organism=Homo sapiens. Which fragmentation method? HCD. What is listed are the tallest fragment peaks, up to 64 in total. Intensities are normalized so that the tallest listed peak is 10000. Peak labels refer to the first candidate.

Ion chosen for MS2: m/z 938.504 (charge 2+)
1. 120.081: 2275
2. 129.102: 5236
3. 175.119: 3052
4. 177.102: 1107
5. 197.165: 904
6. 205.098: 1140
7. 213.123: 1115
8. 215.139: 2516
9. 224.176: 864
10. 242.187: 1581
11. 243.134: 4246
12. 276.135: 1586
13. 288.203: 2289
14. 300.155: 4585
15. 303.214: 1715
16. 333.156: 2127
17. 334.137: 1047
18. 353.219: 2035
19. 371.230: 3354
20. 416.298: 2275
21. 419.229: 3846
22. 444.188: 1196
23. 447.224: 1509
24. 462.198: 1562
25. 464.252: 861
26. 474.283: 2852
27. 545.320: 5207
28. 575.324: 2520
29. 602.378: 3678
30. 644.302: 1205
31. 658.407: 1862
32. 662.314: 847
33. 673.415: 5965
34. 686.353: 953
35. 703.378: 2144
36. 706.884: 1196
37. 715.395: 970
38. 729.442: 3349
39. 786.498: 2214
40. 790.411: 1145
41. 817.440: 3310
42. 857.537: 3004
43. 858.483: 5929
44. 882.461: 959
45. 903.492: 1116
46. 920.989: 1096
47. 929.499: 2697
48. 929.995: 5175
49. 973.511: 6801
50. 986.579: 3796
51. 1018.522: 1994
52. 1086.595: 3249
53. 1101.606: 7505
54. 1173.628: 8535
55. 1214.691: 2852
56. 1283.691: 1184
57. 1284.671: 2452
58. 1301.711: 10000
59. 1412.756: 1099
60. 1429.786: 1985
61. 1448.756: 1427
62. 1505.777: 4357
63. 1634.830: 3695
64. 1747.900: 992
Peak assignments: 175.119: y1; 288.203: y2; 474.283: y3; 545.320: y4; 658.407: y5; 729.442: y6; 858.483: y7; 973.511: y8; 1086.595: y9; 1173.628: y10; 1448.756: y12; 1505.777: y13; 1634.830: y14; 1747.900: y15; 242.187: b2; 371.230: b3; 575.324: b5; 703.378: b6; 790.411: b7; 903.492: b8; 1018.522: b9; 1284.671: y11-NH3; 224.176: b2-H2O; 353.219: b3-H2O; 686.353: b6-NH3; 929.499: precursor-H2O(2+); 929.995: precursor-NH3(2+); 177.102: int. GF-CO; 205.098: int. GF; 215.139: int. LE-CO; 243.134: int. LE; 276.135: int. FQ; 300.155: int. LEG; 333.156: int. GFQ; 447.224: int. LEGF; 462.198: int. EGFQ; 120.081: immonium F
First choice: KLEGFQSIDEAIAWLR
Confidence: very high
Formula: C86H134N22O25 | Calculated mass: 1874.9890 Da | Explained intensity: 59% | Backbone bonds with an ion: 15 of 15 | From protein: Protein FAM167A (FAM167A, Q96KS9) | Organism: Homo sapiens | Precursor neutral mass: 1874.993 Da